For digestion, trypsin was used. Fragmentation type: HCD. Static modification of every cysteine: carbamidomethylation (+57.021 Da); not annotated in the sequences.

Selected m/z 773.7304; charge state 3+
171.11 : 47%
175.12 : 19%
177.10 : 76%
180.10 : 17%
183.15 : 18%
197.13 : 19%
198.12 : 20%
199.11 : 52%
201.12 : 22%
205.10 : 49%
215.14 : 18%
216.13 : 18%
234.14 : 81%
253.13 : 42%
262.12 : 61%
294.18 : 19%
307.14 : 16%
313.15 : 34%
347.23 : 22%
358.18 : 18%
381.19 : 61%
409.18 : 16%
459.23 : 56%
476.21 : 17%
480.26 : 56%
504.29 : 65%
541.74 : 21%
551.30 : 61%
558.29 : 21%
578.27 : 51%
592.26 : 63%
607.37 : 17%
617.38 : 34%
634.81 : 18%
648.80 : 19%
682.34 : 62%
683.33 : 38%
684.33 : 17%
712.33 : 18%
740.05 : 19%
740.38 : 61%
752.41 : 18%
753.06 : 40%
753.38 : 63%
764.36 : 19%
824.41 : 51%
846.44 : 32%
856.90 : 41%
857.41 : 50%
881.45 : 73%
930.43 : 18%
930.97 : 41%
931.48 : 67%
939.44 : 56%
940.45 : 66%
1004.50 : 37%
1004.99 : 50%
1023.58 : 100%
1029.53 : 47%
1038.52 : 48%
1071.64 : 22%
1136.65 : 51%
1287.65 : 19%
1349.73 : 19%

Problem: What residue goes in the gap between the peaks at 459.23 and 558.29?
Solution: The spacing of 99.06 matches valine (V), whose residue mass is 99.07.

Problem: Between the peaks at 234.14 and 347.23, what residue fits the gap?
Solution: The separation is 113.09, consistent with leucine or isoleucine (L/I) at residue mass 113.08.

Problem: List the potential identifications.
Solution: TPLM(+15.99)VAACEGHLSTVEFLLSK
Assignment confidence: almost certain

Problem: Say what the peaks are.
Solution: 171.11 (a2); 199.11 (b2); 216.13 (y2-H2O); 234.14 (y2); 294.18 (b3-H2O); 347.23 (y3); 358.18 (internal-PLM(+15.99)); 459.23 (b4); 558.29 (b5); 592.26 (b11 2+); 607.37 (y5); 648.80 (b12 2+); 740.05 (y20 3+); 856.90 (b16 2+); 857.41 (b16 2+ isotope); 881.45 (y16 2+); 930.43 (b17 2+); 930.97 (y17 2+); 1004.50 (y18 2+); 1004.99 (y18 2+ isotope); 1023.58 (y9); 1136.65 (y10)